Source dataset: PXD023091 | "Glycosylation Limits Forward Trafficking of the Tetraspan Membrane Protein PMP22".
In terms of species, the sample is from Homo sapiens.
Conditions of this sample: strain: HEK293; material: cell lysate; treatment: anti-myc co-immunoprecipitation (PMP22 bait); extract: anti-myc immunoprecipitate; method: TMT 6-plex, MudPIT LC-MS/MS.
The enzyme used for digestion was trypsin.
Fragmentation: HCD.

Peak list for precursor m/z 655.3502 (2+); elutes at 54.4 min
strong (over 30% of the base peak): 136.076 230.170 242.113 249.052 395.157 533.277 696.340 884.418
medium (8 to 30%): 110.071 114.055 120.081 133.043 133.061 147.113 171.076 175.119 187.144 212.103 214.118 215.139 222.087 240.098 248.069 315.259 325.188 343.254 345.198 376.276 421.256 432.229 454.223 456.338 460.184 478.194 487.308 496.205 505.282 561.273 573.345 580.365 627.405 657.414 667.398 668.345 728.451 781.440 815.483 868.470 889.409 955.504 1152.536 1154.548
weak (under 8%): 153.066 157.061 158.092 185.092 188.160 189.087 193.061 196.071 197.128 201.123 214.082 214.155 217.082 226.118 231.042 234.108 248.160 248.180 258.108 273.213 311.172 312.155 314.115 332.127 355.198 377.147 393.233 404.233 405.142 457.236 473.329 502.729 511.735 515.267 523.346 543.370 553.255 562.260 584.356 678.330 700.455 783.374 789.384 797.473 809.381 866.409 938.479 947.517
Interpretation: [Acetyl]-AQISSNSGFK[TMT6plex], 99%
Modifications: acetylation on the N-terminus and a TMT 6/10/11-plex tag on K10
Chemical formula: C54[13C]4H93N14[15N]O19
Calculated monoisotopic mass: 1308.6877 Da
Error: -1.4 ppm
Bonds covered: 9 of 9
Protein match: Phosphatidylinositol 4-phosphate 3-kinase C2 domain-containing subunit alpha (PIK3C2A, O00443)
Observed mass: 1308.686 Da
Order taken from the database: none
Assigned peaks: 114.055 = b1, 120.081 = Imm-F, 214.118 = a2, 230.170 = tag ion, 242.113 = b2, 355.198 = b3, 376.276 = y1, 523.346 = y2, 580.365 = y3, 667.398 = y4, 781.440 = y5, 868.470 = y6, 938.479 = y7-NH3, 955.504 = y7